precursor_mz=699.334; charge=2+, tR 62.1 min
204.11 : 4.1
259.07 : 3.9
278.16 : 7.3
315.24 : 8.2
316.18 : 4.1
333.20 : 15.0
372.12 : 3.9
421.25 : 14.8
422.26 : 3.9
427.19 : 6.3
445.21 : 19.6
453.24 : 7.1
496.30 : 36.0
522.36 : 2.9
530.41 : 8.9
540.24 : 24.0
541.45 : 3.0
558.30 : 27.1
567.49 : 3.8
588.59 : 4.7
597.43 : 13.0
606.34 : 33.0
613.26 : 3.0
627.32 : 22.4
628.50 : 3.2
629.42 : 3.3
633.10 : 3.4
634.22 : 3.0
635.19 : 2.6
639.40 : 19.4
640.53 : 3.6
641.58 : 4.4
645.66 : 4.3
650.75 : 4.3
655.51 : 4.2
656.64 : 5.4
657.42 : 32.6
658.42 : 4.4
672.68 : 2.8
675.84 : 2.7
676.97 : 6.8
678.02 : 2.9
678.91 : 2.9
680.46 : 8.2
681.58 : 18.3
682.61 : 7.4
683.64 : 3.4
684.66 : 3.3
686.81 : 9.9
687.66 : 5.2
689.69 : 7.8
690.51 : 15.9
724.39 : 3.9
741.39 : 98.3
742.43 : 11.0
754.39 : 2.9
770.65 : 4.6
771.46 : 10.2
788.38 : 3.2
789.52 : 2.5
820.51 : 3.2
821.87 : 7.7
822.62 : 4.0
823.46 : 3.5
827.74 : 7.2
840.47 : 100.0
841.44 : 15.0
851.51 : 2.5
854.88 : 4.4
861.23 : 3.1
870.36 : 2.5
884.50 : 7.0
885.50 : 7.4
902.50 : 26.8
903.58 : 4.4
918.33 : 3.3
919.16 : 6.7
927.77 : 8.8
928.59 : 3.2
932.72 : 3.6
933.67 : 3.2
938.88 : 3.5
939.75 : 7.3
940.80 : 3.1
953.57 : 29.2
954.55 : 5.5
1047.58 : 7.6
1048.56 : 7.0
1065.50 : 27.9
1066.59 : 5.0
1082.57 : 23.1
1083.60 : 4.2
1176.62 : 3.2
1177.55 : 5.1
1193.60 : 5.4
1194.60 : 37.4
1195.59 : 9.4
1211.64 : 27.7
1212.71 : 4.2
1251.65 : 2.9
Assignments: 204.11 is y2; 333.20 is y3; 496.30 is y4; 627.32 is y5; 741.39 is y6; 840.47 is y7; 953.57 is y8; 1082.57 is y9; 1211.64 is y10; 606.34 is y10^2; 445.21 is b4; 558.30 is b5; 657.42 is b6; 771.46 is b7; 902.50 is b8; 1065.50 is b9; 1194.60 is b10; 1251.65 is b11; 315.24 is y3-18; 724.39 is y6-17; 1193.60 is y10-18; 597.43 is y10-18^2; 427.19 is b4-18; 540.24 is b5-18; 639.40 is b6-18; 754.39 is b7-17; 884.50 is b8-18; 885.50 is b8-17; 1047.58 is b9-18; 1176.62 is b10-18; 1177.55 is b10-17; 530.41 is a5; 629.42 is a6; 690.51 is parent-18^2; 628.50 is y5+i; 640.53 is b6-18+i; 658.42 is b6+i; 742.43 is y6+i; 841.44 is y7+i; 903.58 is b8+i; 954.55 is y8+i; 1066.59 is b9+i; 1083.60 is y9+i; 1195.59 is b10+i; 1212.71 is y10+i
Rank 1: SVEEIVNMYEGK, probability 0.99
Mods: none
Matched intensity: 74%
Protein: Tryptophan--tRNA ligase (trpS, Q182U4)
Residues whose order the peaks leave open: S1-V2

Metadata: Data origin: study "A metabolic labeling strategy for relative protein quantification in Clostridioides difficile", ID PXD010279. The sample comes from Clostridioides difficile 630. Sample details: strain: 630Δerm; material: cells; extract: cytosolic protein fraction; medium: brain heart infusion (BHI) complex medium; time: late exponential phase; internal standard: 15N-labelled cells grown on 15N-CDCM. Proteins were proteolysed with trypsin. MS/MS on LTQ Orbitrap Velos, fragmentation by CID. Expect fragment mass errors of up to 0.5 m/z.